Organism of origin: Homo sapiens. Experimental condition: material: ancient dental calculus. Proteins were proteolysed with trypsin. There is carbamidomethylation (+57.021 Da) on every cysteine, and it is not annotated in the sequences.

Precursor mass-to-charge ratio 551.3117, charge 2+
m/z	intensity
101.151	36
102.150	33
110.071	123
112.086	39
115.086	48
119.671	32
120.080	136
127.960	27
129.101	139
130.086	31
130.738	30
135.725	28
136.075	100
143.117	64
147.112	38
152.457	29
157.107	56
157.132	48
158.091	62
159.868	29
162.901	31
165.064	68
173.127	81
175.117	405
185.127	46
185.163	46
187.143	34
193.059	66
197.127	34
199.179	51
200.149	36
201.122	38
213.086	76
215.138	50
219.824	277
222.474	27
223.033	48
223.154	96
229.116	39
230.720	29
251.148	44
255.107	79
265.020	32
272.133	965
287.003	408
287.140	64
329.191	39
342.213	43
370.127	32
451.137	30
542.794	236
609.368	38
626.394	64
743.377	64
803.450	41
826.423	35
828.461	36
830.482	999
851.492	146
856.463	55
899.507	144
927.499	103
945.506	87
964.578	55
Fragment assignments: y1 175.117 | y6 626.394 | y8 830.482 | y9 945.506 | b2 272.133 | b5²⁺ 287.140 | b7 743.377 | b8 856.463 | b9 927.499 | y1-H2O 157.107 | y1-NH3 158.091 | y3-NH3 342.213 | y6-NH3 609.368 | b2-NH3 255.107 | a8 828.461 | a9 899.507 | p-NH3²⁺ 542.794 | int(AL-CO) 157.132 | int(AL) 185.127 | int(PV) 197.127 | immonium R-NH3 112.086 | immonium F 120.080
Ranked matches:
- RN(deam)GFPVALAR (secure, 99%)
Mods: deamidation on N2
Formula: C49H80N16O13
Theoretical neutral mass: 1100.6091 Da
Intensity explained: 58%
Bonds covered: 7 of 9
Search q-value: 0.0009
Source protein: Myeloperoxidase (MPO, P05164)
Position in protein: 219-228
Species: Homo sapiens
Neutral mass: 1100.609 Da